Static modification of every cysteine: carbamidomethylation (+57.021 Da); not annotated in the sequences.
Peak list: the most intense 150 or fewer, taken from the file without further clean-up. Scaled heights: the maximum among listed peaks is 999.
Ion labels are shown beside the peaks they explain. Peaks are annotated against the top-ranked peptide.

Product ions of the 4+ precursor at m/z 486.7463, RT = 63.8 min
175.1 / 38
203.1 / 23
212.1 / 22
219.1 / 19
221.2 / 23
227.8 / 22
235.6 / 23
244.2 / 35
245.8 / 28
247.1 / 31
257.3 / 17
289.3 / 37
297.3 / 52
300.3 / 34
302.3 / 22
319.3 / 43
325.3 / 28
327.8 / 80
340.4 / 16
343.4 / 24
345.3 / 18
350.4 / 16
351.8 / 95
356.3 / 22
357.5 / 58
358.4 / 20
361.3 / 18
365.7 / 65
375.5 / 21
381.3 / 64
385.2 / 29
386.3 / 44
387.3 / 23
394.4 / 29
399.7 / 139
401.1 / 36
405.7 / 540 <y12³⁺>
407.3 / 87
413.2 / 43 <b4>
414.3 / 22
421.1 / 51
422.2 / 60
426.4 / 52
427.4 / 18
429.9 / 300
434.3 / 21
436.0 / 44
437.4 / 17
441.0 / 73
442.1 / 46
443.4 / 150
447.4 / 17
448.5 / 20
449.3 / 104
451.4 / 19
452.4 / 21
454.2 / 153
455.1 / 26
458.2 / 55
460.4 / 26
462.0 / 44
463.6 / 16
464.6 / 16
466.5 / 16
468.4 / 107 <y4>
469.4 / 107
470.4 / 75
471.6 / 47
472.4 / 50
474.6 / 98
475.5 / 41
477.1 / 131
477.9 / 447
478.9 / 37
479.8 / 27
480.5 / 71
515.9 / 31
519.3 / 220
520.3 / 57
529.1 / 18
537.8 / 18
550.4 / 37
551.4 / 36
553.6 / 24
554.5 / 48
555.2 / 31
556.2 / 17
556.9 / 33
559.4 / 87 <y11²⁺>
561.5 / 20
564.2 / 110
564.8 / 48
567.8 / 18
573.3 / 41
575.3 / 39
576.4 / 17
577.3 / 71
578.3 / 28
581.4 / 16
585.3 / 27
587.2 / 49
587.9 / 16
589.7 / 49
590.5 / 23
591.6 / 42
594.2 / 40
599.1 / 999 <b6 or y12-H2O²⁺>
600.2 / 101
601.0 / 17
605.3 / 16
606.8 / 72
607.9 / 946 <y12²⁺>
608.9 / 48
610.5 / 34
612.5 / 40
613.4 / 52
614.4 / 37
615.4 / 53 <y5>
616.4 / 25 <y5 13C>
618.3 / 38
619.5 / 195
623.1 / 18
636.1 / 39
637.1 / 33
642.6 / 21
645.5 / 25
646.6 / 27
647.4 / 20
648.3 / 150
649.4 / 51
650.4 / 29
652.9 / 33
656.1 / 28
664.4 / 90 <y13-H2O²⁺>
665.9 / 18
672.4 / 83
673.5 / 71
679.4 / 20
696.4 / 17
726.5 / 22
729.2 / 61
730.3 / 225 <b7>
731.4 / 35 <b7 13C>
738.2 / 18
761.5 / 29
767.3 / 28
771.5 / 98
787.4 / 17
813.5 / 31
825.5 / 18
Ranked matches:
1. KGNLGEMPSSGGDVFIHAK | 98%
Modifications: none; Elemental formula: C84H134N24O27S; Monoisotopic mass: 1942.9571 Da; Error: -0.5 ppm; Share of listed intensity explained: 32%; Cleavages seen: 5 of 18; Stretches of unproven order: K1-L4, G5-M7, S9-V14, I16-K19

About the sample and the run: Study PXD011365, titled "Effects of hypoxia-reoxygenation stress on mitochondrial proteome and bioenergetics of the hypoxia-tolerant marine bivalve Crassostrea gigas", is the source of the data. Sample from Magallana gigas. Conditions of this sample: material: gill mitochondria; extract: phosphoprotein-enriched mitochondrial proteins. For digestion, trypsin was used. Fragmentation = CID. The fragment scans are low resolution (about ±0.5 m/z).